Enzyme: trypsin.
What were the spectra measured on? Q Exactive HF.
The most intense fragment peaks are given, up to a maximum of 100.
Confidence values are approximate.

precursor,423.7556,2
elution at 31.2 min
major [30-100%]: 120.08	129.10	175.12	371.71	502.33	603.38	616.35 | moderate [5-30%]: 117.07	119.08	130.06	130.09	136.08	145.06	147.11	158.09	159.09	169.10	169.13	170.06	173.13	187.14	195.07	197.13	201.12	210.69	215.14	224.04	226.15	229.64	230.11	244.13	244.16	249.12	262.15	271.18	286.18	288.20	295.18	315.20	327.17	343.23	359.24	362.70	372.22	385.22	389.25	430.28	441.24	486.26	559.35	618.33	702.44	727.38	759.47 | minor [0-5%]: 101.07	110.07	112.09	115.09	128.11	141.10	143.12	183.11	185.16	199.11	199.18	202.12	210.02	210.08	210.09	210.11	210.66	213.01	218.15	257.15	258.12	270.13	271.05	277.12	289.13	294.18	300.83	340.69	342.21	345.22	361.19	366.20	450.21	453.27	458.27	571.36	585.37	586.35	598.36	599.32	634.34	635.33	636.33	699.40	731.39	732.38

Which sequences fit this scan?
{"SGVTITLR": "99%"}

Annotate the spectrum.
imm R-NH3 112.09
a2 117.07
b2 145.06
y1-NH3 158.09
y1 175.12
b3 244.13
y2-NH3 271.18
y2 288.20
b4-H2O 327.17
y3 389.25
y4 502.33
y5-H2O 585.37
y5-NH3 586.35
y5 603.38
y6 702.44
y7 759.47

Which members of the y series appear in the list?
y1, y2, y3, y4, y5, y6 and y7.

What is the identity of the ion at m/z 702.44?
Assignment for m/z 702.44: y6, i.e. the last 6 residues (VTITLR), charge 1+.